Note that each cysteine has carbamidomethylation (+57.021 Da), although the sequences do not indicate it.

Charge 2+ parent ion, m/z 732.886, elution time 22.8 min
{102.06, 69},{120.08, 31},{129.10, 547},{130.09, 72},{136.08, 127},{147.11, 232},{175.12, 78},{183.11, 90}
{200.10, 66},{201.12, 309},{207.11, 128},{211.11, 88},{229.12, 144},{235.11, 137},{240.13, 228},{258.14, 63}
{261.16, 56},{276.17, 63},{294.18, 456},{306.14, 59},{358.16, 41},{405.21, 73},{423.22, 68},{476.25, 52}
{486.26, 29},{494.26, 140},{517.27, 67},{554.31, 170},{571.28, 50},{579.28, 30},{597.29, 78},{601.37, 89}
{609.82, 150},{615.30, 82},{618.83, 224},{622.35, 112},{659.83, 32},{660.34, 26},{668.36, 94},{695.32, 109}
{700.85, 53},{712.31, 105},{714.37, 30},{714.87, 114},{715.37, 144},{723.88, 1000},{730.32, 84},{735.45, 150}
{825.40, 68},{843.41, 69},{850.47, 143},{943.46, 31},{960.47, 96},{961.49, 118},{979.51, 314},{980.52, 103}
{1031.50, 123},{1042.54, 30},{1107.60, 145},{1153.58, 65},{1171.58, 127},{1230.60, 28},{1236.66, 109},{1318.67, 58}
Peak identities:
  147.11 y1 +K
  294.18 y2 +F
  423.22 y3 +E
  494.26 y4 +A
  622.35 y5 +K
  735.45 y6 +I
  850.47 y7 +D
  979.51 y8 +E
  1107.60 y9 +K
  554.31 y9^2
  1236.66 y10 +E
  618.83 y10^2
  668.36 y11^2 +V
  229.12 b2 +EV
  358.16 b3 +E
  486.26 b4 +K
  615.30 b5 +E
  730.32 b6 +D
  843.41 b7 +I
  1042.54 b9 +KA
  1171.58 b10 +E
  1318.67 b11 +F
  659.83 b11^2
  129.10 y1-H2O
  130.09 y1-NH3
  276.17 y2-H2O
  405.21 y3-H2O
  476.25 y4-H2O
  961.49 y8-H2O
  609.82 y10-H2O^2
  211.11 b2-H2O
  597.29 b5-H2O
  712.31 b6-H2O
  825.40 b7-H2O
  1153.58 b10-H2O
  102.06 a1
  201.12 a2
  723.88 precursor-H2O^2
  240.13 int(EK-H2O)
  258.14 int(EK)
  120.08 imm. F
Likeliest peptide: EVEKEDIKAEFK
ID confidence: 99%
Molecular formula: C65H105N15O23
Monoisotopic mass: 1463.7508 Da
Matched intensity: 77%
Backbone bonds with an ion: 11 of 11
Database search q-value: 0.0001
Residues whose order the peaks leave open: none

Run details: Digestion of the proteins employed trypsin.